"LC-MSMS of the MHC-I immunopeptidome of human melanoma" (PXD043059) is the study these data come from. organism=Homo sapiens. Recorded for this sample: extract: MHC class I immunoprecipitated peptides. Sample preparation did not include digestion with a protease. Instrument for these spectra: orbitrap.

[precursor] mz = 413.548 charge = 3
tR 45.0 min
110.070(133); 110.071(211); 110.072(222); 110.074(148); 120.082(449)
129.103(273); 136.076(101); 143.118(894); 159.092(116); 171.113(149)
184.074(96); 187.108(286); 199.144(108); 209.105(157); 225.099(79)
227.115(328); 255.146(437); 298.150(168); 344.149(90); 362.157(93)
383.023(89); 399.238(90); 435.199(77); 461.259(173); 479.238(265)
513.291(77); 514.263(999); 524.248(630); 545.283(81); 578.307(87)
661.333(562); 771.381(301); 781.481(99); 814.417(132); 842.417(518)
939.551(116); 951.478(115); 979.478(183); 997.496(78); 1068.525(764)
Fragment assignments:
m/z 255.146: y2 +HV
m/z 479.238: y4 +SH
m/z 578.307: y5 +V
m/z 399.238: b3 +REL
m/z 514.263: b4 +D
m/z 661.333: b5 +F
m/z 344.149: internal SHH-H2O
m/z 362.157: internal SHH
m/z 110.071: Imm-H
m/z 120.082: Imm-F
Top candidate: RELDFVSHHV
Reliability: very high
Mods: none | Molecular formula: C55H83N17O16 | Calculated mass: 1237.6204 Da | Matched intensity: 33% | Backbone bonds with an ion: 5 of 9 | Organism: Homo sapiens | Residues the ladder does not order: R1-L3, S7-H8, H9-V10